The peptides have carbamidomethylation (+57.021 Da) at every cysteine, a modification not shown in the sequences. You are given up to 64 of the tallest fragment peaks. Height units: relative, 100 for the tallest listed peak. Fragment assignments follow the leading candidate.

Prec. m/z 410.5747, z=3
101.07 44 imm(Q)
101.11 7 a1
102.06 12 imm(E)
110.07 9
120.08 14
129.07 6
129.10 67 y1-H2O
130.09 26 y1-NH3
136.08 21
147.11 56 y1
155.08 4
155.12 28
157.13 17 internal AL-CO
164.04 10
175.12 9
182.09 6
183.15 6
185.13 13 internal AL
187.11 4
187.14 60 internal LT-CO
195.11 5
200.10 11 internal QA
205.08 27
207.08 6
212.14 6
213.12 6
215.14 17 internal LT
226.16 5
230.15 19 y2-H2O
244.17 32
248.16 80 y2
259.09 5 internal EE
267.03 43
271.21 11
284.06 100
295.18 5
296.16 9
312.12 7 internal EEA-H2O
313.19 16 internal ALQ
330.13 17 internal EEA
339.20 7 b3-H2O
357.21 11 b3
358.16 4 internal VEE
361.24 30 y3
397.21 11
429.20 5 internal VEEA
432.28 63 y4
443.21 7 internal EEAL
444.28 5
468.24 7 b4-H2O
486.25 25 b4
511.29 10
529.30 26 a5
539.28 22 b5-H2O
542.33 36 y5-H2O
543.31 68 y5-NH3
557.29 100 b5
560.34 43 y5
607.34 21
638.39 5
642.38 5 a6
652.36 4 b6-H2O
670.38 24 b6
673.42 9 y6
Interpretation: KVEEALQALTK
Confidence: 0.99
Alternative assignments: none in contention
PTMs: none
Chemical formula: C54H96N14O18
Intensity explained: 70%
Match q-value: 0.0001
Observed mass: 1228.702 Da
Order not shown by the fragments: K1-E3

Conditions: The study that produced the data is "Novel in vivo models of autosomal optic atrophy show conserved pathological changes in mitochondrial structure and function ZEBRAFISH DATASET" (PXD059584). The origin of the sample is Danio rerio. Recorded for this sample: material: larval heads. The digesting enzyme was trypsin. Instrument for these spectra: Q Exactive. Note that fragments of known charge are reported as if singly charged.